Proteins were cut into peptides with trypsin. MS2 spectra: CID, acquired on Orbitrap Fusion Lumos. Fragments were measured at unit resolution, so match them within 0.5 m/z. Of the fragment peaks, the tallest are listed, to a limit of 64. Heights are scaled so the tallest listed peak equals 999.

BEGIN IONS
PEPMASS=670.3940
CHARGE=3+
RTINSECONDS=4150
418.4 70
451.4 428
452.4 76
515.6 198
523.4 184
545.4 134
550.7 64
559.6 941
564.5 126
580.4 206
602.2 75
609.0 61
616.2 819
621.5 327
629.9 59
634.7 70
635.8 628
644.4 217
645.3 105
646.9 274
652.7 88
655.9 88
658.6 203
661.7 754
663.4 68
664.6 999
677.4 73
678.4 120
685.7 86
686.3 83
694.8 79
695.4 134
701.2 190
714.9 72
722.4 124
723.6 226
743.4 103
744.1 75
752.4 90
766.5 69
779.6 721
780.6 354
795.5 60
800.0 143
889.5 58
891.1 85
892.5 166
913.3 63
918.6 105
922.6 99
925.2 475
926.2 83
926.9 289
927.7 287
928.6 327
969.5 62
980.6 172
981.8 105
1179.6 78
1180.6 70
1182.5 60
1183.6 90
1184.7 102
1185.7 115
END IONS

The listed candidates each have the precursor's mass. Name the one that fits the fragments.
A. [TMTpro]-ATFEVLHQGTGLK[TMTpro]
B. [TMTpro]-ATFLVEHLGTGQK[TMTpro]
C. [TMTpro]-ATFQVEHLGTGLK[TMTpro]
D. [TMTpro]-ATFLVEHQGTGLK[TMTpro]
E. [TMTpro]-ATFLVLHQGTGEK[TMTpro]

It's C: [TMTpro]-ATFQVEHLGTGLK[TMTpro]. Matching the b and y ions to the spectrum gives 10 for A, 3 for B, 16 for C, 10 for D and 6 for E.

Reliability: 0.99
Annotation: y1 (451.4), y2 (564.5), y3 (621.5), y4 (722.4), y5 (779.6), y6 (892.5), y7++ (515.6), y9++ (629.9), y12+++ (545.4), b4 (752.4), b6 (980.6), b7++ (559.6), b8++ (616.2), b9++ (644.4), b10++ (694.8), b11++ (723.6), prec-H2O+++ (664.6), y1 isotope (452.4), y5 isotope (780.6)